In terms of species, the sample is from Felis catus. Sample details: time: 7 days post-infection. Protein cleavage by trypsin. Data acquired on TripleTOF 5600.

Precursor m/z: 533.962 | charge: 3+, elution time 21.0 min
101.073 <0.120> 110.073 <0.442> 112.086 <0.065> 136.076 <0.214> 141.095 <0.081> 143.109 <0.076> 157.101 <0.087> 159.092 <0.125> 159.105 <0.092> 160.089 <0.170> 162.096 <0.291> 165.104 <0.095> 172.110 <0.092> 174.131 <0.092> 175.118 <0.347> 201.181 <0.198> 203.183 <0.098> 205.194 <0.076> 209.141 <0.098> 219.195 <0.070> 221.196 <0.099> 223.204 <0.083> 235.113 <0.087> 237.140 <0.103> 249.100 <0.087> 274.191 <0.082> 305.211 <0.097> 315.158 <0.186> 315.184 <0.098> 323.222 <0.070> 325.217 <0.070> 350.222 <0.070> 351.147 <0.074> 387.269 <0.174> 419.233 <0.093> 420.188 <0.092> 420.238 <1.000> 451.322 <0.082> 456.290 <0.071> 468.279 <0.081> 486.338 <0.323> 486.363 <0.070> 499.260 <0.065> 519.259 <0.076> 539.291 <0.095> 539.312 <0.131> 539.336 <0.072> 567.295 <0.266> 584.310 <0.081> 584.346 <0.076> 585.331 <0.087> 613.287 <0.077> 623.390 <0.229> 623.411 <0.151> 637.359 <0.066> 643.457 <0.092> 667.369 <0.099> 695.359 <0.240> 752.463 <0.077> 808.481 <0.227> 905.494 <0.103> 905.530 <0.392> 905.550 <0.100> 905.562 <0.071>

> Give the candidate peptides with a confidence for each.
- [+304.2054]-DFQPGQHVIVR 90%

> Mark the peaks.
110.073	imm. H
112.086	imm. R-NH3
175.118	y1
274.191	y2
305.211	tag ion
387.269	y3
420.238	b1
486.338	y4
539.312	a2
623.390	y5
667.369	a3
695.359	b3
808.481	y7
905.530	y8

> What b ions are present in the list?
b1 and b3.

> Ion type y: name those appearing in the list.
y1, y2, y3, y4, y5, y7 and y8.